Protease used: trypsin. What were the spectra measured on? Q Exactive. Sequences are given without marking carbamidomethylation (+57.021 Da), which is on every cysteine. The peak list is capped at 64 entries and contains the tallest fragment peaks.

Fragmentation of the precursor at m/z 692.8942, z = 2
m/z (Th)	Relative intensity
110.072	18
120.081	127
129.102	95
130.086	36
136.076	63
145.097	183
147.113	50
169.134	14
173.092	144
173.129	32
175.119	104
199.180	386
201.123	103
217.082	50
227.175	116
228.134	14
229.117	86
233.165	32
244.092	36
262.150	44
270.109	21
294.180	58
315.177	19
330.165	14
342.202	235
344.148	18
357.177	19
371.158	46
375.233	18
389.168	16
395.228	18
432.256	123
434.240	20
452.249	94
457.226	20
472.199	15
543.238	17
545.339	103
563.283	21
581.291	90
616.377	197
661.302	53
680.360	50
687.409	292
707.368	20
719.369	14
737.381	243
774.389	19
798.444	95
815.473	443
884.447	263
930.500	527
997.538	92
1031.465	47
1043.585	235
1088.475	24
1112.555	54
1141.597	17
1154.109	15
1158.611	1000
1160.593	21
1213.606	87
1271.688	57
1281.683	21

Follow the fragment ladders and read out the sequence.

Since the precursor at m/z 692.8942 has charge 2+, its neutral mass is 1383.774 Da.

Take water plus a proton (19.018) as the start and read the y series from the C-terminus:
y1 175.119: +156.101 = R
y2 262.150: +87.031 = S
y3 375.233: +113.083 = L/I
y4 432.256: +57.023 = G
y5 545.339: +113.083 = L/I
y6 616.377: +71.038 = A
y7 687.409: +71.032 = A
y8 815.473: +128.064 = Q
y9 930.500: +115.027 = D
y10 1043.585: +113.085 = L/I
y11 1158.611: +115.026 = D
y12 1271.688: +113.077 = L/I
From the final y ion to the whole peptide (MH+): 113.09 = L/I

Here is the b series, read from the N-terminus and starting from a proton (1.007):
b2 227.175: +226.168 = tentatively L/I + L/I
b3 342.202: +115.027 = D

Match = IIDLDQAALGLSR, mass (calc.) = 1383.772 Da. These steps cannot tell L from I.

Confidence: very strong, 99%
Assignments: LS-CO internal at 173.13, y(1) at 175.12, a(2) at 199.18, LS internal at 201.12, b(2) at 227.18, ID internal at 229.12, DQ internal at 244.09, y(2) at 262.15, b(3) at 342.20, LDQ internal at 357.18, y(3) at 375.23, y(4) at 432.26, IDLD internal at 457.23, y(5) at 545.34, y(6) at 616.38, b(6)-H2O at 680.36, y(7) at 687.41, y(8)-NH3 at 798.44, y(8) at 815.47, y(9) at 930.50, y(10) at 1043.59, y(11) at 1158.61, y(12) at 1271.69